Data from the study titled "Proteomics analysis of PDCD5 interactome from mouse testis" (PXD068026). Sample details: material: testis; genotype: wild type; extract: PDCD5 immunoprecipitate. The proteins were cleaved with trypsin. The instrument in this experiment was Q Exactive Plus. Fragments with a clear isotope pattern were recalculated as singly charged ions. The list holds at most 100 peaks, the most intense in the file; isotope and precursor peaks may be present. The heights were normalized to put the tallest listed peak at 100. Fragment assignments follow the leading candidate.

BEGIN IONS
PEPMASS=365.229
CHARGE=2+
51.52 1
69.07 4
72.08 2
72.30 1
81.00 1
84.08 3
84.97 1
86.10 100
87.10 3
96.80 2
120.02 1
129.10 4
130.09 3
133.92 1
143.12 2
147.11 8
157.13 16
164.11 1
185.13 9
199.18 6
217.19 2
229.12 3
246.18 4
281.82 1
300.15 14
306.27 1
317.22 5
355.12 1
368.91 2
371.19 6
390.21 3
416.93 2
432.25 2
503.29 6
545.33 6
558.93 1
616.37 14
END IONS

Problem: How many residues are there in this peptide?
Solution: Peptide length = 7 residues.

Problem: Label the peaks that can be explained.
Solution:
147.11	y1 +K
246.18	y2 +V
317.22	y3 +A
432.25	y4 +D
545.33	y5 +L
616.37	y6 +A
185.13	b2 +IA
129.10	y1-H2O
130.09	y1-NH3
157.13	a2
229.12	int LD
300.15	int ALD
371.19	int ALDA
72.08	V immonium
84.08	K-NH3 immonium
86.10	L/I immonium
87.10	L/I immonium 13C

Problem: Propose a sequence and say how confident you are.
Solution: IALDAVK
Confidence: 99%

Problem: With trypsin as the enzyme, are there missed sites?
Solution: None were missed.

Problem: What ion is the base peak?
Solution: m/z 86.10: L/I immonium, the immonium ion of leucine or isoleucine.

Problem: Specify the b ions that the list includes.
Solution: b2.